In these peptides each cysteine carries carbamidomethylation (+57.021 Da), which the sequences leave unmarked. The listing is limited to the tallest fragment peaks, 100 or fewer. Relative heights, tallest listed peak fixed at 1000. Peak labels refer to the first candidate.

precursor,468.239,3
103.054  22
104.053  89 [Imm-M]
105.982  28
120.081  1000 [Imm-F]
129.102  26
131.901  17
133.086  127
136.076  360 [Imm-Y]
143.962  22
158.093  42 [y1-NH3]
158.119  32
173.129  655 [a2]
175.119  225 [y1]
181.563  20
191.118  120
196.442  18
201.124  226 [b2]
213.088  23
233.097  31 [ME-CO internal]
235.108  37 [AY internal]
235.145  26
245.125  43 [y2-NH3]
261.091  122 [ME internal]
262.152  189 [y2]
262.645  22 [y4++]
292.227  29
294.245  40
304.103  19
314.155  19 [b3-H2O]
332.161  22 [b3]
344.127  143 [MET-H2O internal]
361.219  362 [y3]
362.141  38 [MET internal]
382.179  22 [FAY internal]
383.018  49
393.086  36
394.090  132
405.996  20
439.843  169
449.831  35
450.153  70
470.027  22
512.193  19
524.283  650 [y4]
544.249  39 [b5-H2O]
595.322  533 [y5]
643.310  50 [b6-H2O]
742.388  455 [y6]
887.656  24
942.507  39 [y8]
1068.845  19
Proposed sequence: SIMETVFAYVSR
Match confidence: 99%
PTMs: none
Molecular formula: C63H99N15O19S
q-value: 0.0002
Source protein: Dynein heavy chain, putative (Tb11.02.0760, Q386I6)
Organism: Trypanosoma brucei
Residues the ladder does not order: S1-I2, T5-V6

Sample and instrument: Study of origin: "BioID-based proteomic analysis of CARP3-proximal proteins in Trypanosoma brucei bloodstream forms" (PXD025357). The specimen is from Trypanosoma brucei. Experimental condition: material: cells; time: bloodstream form. Proteins were cut into peptides with trypsin. Recorded on Q Exactive. Where isotope peaks gave a fragment's charge, it was converted to its singly charged m/z.